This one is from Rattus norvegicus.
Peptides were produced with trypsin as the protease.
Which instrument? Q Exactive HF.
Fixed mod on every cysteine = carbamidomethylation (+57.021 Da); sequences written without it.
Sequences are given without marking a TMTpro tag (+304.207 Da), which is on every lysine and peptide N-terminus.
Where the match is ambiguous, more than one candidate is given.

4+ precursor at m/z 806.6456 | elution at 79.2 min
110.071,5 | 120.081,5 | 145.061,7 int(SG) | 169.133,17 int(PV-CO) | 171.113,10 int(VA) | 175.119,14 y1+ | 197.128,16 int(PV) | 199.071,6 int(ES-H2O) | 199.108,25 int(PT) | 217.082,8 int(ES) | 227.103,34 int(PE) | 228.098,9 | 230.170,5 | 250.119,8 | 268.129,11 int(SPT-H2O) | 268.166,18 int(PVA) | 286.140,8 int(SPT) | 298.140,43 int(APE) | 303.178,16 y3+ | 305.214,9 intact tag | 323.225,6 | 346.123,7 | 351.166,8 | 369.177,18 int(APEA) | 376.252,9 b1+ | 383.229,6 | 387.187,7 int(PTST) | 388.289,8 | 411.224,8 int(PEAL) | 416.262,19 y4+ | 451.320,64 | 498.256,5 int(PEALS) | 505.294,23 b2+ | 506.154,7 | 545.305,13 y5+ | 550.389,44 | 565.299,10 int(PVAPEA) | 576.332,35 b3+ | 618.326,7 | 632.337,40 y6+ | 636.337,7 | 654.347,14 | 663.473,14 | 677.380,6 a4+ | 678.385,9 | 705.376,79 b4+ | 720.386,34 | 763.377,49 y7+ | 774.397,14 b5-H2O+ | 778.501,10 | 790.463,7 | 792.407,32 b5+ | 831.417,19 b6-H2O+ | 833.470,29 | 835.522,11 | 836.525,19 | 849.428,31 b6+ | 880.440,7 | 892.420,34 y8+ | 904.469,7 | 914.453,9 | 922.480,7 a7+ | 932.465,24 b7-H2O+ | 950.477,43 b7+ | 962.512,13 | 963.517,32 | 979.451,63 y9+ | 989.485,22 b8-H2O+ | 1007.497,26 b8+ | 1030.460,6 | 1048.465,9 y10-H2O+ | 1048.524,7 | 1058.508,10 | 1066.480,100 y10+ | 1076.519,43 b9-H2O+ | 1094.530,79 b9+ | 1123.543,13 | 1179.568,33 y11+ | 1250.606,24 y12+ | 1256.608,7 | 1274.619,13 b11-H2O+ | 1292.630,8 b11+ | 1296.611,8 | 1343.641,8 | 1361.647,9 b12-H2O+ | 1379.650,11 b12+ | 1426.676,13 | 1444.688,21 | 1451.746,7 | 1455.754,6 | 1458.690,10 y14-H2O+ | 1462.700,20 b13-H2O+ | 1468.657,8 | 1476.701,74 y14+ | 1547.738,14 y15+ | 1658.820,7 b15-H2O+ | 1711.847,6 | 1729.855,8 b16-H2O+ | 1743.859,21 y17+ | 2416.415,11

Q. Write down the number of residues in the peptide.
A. The peptide is 30 residues long.

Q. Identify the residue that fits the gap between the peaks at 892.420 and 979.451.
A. Measured gap 87.031 versus residue mass 87.032: a match to serine (S).

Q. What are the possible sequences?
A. AEAESGTGSPTSTPVAPEALSSEMSELGAR
Estimated confidence: 99%
Competing matches: none found